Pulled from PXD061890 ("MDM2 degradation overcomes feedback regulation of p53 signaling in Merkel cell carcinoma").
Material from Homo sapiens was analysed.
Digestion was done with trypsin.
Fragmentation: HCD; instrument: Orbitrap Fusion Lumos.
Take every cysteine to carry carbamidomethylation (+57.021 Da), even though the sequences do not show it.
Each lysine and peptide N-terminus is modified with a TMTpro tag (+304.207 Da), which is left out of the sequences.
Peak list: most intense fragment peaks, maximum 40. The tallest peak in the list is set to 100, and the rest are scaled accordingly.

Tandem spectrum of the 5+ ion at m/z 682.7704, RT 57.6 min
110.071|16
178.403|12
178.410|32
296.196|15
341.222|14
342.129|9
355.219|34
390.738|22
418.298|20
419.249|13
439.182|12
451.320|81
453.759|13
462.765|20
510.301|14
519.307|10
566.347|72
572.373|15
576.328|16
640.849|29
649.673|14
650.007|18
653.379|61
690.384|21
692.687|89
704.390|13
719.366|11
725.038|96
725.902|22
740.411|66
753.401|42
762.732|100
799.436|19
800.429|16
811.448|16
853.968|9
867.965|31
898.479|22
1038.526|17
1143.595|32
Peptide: LPGHAGSINEVAFHPDEPIIISASSDK (0.99)
Elemental formula: C140[13C]14H243N35[15N]4O47
Monoisotopic mass: 3408.8175 Da
Precursor mass error: -0.5 ppm
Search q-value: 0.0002
Protein match: U5 small nuclear ribonucleoprotein 40 kDa protein (SNRNP40, Q96DI7)
Protein positions: 323-349
Taxon: Homo sapiens
What each peak is: 451.320 (y1) | 566.347 (y2) | 653.379 (y3) | 740.411 (y4) | 811.448 (y5) | 898.479 (y6) | 418.298 (b1) | 572.373 (b3) | 355.219 (b4 2+) | 390.738 (b5 2+) | 419.249 (b6 2+) | 462.765 (b7 2+) | 519.307 (b8 2+) | 576.328 (b9 2+) | 640.849 (b10 2+) | 690.384 (b11 2+) | 725.902 (b12 2+) | 799.436 (b13 2+) | 867.965 (b14 2+) | 649.673 (b16 3+) | 1038.526 (b17 2+) | 692.687 (b17 3+) | 725.038 (b18 3+) | 1143.595 (b19 2+) | 762.732 (b19 3+) | 800.429 (b20 3+) | 453.759 (b7-H2O 2+) | 510.301 (b8-H2O 2+) | 342.129 (int PDE) | 439.182 (int PDEP) | 110.071 (Imm-H) | 650.007 (b16 3+ 13C)